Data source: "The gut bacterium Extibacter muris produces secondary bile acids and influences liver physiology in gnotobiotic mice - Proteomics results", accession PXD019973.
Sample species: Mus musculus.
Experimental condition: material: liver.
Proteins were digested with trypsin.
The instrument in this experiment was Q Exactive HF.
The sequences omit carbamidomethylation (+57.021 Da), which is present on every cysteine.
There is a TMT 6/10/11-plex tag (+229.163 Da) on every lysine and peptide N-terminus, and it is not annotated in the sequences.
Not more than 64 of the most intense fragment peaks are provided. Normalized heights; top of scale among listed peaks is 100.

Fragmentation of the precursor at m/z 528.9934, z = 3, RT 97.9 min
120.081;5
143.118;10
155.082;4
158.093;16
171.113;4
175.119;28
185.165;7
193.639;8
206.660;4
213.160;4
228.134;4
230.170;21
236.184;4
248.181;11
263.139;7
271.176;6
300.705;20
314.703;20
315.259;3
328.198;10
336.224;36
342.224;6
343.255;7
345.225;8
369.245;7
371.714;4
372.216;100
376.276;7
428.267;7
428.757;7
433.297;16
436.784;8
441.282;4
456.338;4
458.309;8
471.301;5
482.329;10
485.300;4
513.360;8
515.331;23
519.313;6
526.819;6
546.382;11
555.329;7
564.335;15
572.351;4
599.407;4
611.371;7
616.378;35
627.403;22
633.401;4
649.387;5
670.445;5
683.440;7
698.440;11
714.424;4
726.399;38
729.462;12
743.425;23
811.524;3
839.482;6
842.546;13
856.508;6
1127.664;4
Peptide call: RLEDILTGLGLR, 99%
Calculated mass: 1583.9562 Da | Precursor mass error: +1.4 ppm | Cleavages seen: 10 of 11 | Species: Mus musculus | Observed mass: 1583.958 Da
Ions assigned:
ion	m/z
int GL-CO	143.118
y(1)-NH3	158.093
int GL	171.113
y(1)	175.119
b(1)++	193.639
int GLG	228.134
tag ion	230.170
y(2)-NH3	271.176
b(3)++	314.703
y(3)-NH3	328.198
y(3)	345.225
b(4)++	372.216
b(5)++	428.757
y(4)-NH3	441.282
y(4)	458.309
b(2)-NH3	482.329
b(6)++	485.300
y(5)	515.331
b(7)-H2O++	526.819
b(8)-H2O++	555.329
b(8)++	564.335
b(3)-NH3	611.371
y(6)	616.378
b(10)++	649.387
b(4)-NH3	726.399
y(7)	729.462
b(4)	743.425
b(5)-NH3	839.482
y(8)	842.546
b(5)	856.508
b(8)	1127.664
Probably mixed in: LLGNAIVIVLGHHLGK (4+, m/z 528.84): y(1) 376.276, y(2) 433.297, b(2) 456.338, b(3) 513.360, y(3) 546.382, b(4) 627.403, y(4) 683.440, b(5) 698.440, b(6) 811.524